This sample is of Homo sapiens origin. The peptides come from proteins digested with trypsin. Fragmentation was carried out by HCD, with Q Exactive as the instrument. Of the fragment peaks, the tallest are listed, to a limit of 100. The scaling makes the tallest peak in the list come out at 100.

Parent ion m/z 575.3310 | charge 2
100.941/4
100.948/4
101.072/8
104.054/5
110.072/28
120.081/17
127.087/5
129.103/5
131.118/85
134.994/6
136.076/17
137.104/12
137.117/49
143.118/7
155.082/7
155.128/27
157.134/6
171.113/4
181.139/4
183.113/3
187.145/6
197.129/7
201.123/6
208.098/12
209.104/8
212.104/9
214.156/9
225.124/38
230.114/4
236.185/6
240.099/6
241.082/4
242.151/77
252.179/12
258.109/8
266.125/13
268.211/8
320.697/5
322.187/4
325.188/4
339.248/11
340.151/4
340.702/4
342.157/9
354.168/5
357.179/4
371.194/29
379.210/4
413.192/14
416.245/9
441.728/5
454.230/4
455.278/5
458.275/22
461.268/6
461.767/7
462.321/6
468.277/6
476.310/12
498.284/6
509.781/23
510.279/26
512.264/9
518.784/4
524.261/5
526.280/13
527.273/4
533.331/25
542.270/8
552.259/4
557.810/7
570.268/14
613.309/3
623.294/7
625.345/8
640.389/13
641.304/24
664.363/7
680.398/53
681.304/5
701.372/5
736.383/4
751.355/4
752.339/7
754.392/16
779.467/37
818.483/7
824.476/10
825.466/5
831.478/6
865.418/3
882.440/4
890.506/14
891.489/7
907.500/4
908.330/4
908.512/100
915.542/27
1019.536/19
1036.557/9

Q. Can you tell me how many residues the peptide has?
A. Peptide length = 10 residues.

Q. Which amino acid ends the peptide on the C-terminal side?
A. Lysine, written K.

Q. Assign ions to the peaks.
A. 155.13 y1; 268.21 y2; 339.25 y3; 476.31 y4; 533.33 y5; 680.40 y6; 340.70 y6(2+); 779.47 y7; 908.51 y8; 1036.56 y9; 518.78 y9(2+); 242.15 b2; 371.19 b3; 882.44 b8; 441.73 b8(2+); 137.12 y1-H2O; 890.51 y8-H2O; 891.49 y8-NH3; 1019.54 y9-NH3; 509.78 y9-H2O(2+); 510.28 y9-NH3(2+); 225.12 b2-NH3; 354.17 b3-NH3; 865.42 b8-NH3; 214.16 a2; 209.10 int(HA); 230.11 int(QE-CO); 240.10 int(QE-H2O); 258.11 int(QE); 266.13 int(GHA); 322.19 int(HAI); 342.16 int(FGH); 357.18 int(QEV); 379.21 int(GHAI); 413.19 int(FGHA); 101.07 immonium Q; 110.07 immonium H; 120.08 immonium F

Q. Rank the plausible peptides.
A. LQEVFGHAIK(+8)
Conf.: 99%